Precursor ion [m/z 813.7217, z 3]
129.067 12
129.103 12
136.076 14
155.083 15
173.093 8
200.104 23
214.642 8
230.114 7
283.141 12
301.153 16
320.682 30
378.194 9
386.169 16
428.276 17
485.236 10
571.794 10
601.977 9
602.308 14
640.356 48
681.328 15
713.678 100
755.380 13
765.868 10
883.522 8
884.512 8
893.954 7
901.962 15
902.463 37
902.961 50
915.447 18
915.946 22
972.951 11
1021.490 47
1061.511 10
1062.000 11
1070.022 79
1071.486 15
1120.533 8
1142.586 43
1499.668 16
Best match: AGATPPDWLYVHNFDDPDRPR
How sure: probable, 90%
Modifications: none | Elemental formula: C110H155N31O33 | Precursor mass error: +1.2 ppm | Explained intensity: 52% | Cleavages seen: 10 of 20 | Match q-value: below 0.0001 | Protein match: endopeptidase La (C3Y92_19745, A0A4P6HT51) | Position in protein: 82-102 | Neutral mass: 2438.143 Da | Stretches of unproven order: A1-G2, W8-L9, Y10-D15, P17-D18, R19-R21
Peak annotations: b2 129.067 | Imm-Y 136.076 | internal-AT-H2O 155.083 | internal-AT 173.093 | b3 200.104 | y3 2+ 214.642 | internal-GAT 230.114 | b4-H2O 283.141 | b4 301.153 | y5 2+ 320.682 | y6 2+ 378.194 | y3 428.276 | y5 640.356 | y6 755.380 | y12 2+ 765.868 | y14 2+ 915.447 | y14 2+ M+1 915.946 | y15 2+ 972.951 | y16 2+ 1021.490 | y17-NH3 2+ 1061.511 | y17 2+ 1070.022 | y18 2+ 1120.533

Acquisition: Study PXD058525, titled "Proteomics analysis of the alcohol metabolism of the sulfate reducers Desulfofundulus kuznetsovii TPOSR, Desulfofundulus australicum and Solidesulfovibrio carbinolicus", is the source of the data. Mid-exponential cells pelleted, sonicated, reduced (DTT), urea-denatured, acrylamide-alkylated, protein aggregation capture on magnetic beads, on-bead trypsin digestion, C8 cleanup; label-free nLC-MS/MS on Orbitrap Exploris 480. Sample conditions: material: cells; genotype: wild type; treatment: electron donor: ethanol; dose: 20 mM; medium: sulfate basal medium with cobalt and vitamin B12; time: mid-exponential phase. Proteolysis: trypsin. Data were collected with HCD fragmentation on Orbitrap Exploris 480.